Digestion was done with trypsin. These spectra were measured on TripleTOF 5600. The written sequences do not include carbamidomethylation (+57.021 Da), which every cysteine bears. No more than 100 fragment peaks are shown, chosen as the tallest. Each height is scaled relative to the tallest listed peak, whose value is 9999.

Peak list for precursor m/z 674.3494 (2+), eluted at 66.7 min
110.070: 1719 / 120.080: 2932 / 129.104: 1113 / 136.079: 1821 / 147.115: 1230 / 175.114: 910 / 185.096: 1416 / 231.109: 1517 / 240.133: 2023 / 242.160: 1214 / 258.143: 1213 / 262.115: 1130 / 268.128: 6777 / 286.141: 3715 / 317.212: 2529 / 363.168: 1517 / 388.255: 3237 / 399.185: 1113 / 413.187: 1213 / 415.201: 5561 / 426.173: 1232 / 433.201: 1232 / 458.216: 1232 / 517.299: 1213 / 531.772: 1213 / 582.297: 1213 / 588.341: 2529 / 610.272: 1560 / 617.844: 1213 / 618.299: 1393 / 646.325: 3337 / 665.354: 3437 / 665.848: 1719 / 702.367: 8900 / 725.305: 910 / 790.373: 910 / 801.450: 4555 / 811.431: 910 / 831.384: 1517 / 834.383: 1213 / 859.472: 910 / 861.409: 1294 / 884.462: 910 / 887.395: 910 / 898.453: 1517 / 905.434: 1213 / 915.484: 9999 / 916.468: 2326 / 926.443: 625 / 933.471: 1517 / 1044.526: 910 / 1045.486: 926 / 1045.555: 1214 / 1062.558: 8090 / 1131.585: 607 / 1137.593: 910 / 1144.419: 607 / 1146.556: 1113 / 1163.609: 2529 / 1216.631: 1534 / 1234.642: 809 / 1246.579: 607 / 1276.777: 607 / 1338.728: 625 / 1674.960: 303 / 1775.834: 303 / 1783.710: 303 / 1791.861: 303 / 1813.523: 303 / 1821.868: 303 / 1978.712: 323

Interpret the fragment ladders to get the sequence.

The uncharged mass of the precursor at m/z 674.3494 (2+) is 1346.684 Da.

y-ion series, C-terminus onward, starting at 19.018 (water plus a proton):
y1 147.115: +128.097 = K
y3 317.212: +170.097 = a gap (could be A + V, or G + L/I, in either order)
y4 388.255: +71.043 = A
y5 517.299: +129.044 = E
y6 588.341: +71.042 = A
y7 702.367: +114.026 = N
y8 801.450: +99.083 = V
y9 915.484: +114.034 = N
y10 1062.558: +147.074 = F
y11 1163.609: +101.051 = T
y12 1234.642: +71.033 = A
MH+ minus the last y ion: 113.05 = A with the terminal +42.01

b series read N-terminus first; origin at a proton (1.007):
b2 185.096: +184.089 = a gap (could be P + S, in either order)
b3 286.141: +101.045 = T
b4 433.201: +147.060 = F
b6 646.325: +213.124 = a gap (could be G + R, or N + V, in either order)

These steps get as far as [Acetyl]-AATFNVNAEA[170.097]K, leaving the gaps open.

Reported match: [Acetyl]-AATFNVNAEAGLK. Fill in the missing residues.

170.097 Da is GL, whose residues add up to 170.106.
Its calculated mass is 1346.683 Da, and the precursor gives 1346.684.

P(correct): 0.99
Fragment ions: 147.115: y1, 317.212: y3, 388.255: y4, 517.299: y5, 588.341: y6, 702.367: y7, 801.450: y8, 915.484: y9, 1062.558: y10, 531.772: y10++, 1163.609: y11, 582.297: y11++, 1234.642: y12, 185.096: b2, 286.141: b3, 433.201: b4, 646.325: b6, 831.384: b8, 898.453: y9-NH3, 1216.631: y12-H2O, 268.128: b3-H2O, 415.201: b4-H2O, 258.143: a3, 665.354: parent-H2O++, 665.848: parent-NH3++, 363.168: TFN internal, 120.080: immonium F